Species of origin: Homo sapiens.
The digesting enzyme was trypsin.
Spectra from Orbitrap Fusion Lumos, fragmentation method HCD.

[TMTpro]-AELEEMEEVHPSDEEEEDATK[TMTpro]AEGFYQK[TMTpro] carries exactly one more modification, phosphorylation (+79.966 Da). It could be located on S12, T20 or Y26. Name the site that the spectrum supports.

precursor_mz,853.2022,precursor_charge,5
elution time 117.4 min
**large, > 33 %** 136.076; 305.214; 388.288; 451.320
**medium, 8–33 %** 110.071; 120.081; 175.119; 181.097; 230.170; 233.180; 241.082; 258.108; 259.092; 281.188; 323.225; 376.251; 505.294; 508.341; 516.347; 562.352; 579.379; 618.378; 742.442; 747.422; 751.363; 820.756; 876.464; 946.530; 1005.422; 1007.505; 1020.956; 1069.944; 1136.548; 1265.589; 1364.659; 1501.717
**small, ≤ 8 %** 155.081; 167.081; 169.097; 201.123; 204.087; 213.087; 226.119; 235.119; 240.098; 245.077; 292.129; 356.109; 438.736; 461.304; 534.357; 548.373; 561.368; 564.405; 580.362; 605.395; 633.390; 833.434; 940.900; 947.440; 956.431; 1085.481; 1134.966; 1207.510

[TMTpro]-AELEEMEEVHPS[Phospho]DEEEEDATK[TMTpro]AEGFYQK[TMTpro], modified at S12. b13^2 at 940.900, b14^2 at 1005.422 and b15^2 at 1069.944 will fit S12 but will not fit T20. Checked against y3 at 742.442, y5 at 946.530 and b15^2 at 1069.944: S12 fits, no fit for Y26.

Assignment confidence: 99%
Matched peaks: 110.071 imm. H; 120.081 imm. F; 136.076 imm. Y; 235.119 internal HP; 240.098 internal AEG-H2O; 241.082 internal EE-H2O; 245.077 internal DE; 258.108 internal AEG; 259.092 internal EE; 292.129 internal YQ; 305.214 whole tag; 376.251 b1; 451.320 y1; 505.294 b2; 516.347 internal TK[TMTpro]-H2O; 534.357 internal TK[TMTpro]; 561.368 y2-H2O; 562.352 y2-NH3; 579.379 y2; 605.395 internal ATK[TMTpro]; 618.378 b3; 633.390 internal K[TMTpro]AE; 742.442 y3; 747.422 b4; 751.363 b10^2; 876.464 b5; 940.900 b13^2; 946.530 y5; 956.431 b14-H3PO4^2; 1005.422 b14^2; 1007.505 b6; 1020.956 b15-H3PO4^2; 1069.944 b15^2; 1085.481 b16-H3PO4^2; 1136.548 b7; 1207.510 b18-H3PO4^2; 1265.589 b8; 1364.659 b9; 1501.717 b10